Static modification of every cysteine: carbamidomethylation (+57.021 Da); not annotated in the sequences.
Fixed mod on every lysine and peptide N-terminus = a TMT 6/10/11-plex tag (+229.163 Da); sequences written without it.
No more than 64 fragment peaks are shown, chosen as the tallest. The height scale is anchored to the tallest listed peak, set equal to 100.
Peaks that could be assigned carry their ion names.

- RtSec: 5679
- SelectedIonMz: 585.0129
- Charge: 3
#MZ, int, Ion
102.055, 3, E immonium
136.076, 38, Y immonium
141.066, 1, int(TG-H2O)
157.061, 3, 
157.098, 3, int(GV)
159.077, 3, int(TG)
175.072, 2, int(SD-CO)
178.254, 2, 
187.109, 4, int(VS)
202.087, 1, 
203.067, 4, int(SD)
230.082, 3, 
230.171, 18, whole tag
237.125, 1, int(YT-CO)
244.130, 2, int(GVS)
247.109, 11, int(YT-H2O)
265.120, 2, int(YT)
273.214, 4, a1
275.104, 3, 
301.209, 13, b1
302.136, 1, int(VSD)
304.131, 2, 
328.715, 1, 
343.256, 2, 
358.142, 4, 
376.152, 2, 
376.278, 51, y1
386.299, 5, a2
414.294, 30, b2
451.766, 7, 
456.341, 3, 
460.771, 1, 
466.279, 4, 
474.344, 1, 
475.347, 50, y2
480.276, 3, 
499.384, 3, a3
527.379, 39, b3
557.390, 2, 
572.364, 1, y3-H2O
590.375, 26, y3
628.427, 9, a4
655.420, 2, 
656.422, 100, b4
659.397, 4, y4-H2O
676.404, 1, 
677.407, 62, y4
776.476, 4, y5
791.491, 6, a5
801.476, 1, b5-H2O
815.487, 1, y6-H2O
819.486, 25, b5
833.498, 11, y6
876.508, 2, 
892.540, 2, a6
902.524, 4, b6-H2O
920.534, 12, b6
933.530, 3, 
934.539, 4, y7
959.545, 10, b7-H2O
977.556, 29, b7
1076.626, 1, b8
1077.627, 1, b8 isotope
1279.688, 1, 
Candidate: AILEYTGVSDVK, 99%
Modifications: only the fixed ones
Formula: C74[13C]8H135N15[15N]2O24
Monoisotopic mass: 1752.0075 Da
Backbone bonds with an ion: 11 of 11
Species: Desulfitobacterium hafniense
Precursor neutral mass: 1752.017 Da
Order taken from the database: none

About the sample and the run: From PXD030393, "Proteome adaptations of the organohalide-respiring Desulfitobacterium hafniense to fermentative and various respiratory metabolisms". Source species: Desulfitobacterium hafniense DCB-2. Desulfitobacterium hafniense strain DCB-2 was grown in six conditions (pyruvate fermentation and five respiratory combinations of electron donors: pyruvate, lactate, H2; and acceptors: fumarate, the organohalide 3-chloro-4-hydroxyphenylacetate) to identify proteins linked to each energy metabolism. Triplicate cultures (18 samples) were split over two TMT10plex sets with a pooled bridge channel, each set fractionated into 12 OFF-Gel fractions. The protease used was trypsin. Peptides were fragmented with HCD and the spectra were recorded on Orbitrap Fusion Lumos.